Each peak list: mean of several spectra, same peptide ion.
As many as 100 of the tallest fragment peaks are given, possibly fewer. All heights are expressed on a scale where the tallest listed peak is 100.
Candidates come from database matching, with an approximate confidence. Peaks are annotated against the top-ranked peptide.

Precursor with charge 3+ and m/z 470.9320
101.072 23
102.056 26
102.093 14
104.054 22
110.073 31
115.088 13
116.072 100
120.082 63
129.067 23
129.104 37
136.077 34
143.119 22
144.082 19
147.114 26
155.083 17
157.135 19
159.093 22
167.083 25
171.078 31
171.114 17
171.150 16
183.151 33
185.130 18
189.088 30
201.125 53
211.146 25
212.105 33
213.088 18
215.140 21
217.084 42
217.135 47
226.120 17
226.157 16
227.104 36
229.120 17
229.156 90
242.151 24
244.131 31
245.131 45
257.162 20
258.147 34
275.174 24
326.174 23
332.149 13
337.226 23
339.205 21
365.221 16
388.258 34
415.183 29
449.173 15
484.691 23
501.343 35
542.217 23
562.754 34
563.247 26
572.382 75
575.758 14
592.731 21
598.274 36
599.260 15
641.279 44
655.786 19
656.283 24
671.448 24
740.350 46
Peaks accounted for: [(147.11, "y1 +K"), (275.17, "y2 +Q"), (388.26, "y3 +L"), (501.34, "y4 +L"), (572.38, "y5 +A"), (671.45, "y6 +V"), (415.18, "b3 +MPW"), (641.28, "b5 +PE"), (740.35, "b6 +V"), (129.10, "y1-H2O"), (257.16, "y2-H2O"), (258.15, "y2-NH3"), (326.17, "internal-PEV"), (101.07, "imm(Q)"), (102.06, "imm(E)"), (104.05, "imm(M)"), (159.09, "imm(W)")]
Interpretation: MPWPEVVALLQK (prob. 0.99)
Mods: none | Elemental formula: C67H107N15O16S | Theoretical neutral mass: 1409.7741 Da | Stretches of unproven order: M1-W3, P4-E5

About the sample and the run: The sample is from Escherichia coli. Dissociation method: HCD.